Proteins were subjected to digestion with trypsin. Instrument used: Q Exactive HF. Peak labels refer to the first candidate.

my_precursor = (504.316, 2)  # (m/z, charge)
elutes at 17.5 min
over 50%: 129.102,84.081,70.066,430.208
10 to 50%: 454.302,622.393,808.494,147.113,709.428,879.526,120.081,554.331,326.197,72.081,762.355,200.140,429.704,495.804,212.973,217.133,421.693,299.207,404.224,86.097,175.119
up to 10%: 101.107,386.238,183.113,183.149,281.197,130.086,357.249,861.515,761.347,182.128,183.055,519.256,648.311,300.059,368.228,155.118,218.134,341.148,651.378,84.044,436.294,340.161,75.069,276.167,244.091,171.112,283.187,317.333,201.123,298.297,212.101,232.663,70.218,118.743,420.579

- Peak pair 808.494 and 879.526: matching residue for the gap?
  The gap equals 71.032 and corresponds to alanine (A), which has a residue mass of 71.037.

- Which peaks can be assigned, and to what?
  147.113 -> y1, 357.249 -> y3, 454.302 -> y4, 622.393 -> y6, 709.428 -> y7, 808.494 -> y8, 879.526 -> y9, 200.140 -> b2, 299.207 -> b3, 386.238 -> b4, 554.331 -> b6, 651.378 -> b7, 326.197 -> b7^2, 861.515 -> b9, 129.102 -> y1-18, 130.086 -> y1-17, 436.294 -> y4-18, 182.128 -> b2-18, 183.113 -> b2-17, 281.197 -> b3-18, 368.228 -> b4-18, 101.107 -> a1, 495.804 -> precursor-17^2, 171.112 -> AV internal, 70.066 -> immonium P, 72.081 -> immonium V, 84.081 -> immonium K-17, 86.097 -> immonium L/I

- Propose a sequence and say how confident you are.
  KAVSPAPPIK
Probability: 99%

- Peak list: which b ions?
  b2, b3, b4, b6, b7 and b9.

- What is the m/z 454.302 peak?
  The ion at m/z 454.302 is y4, corresponding to the last 4 residues (PPIK), charge 1+.

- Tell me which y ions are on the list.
  y1, y3, y4, y6, y7, y8 and y9.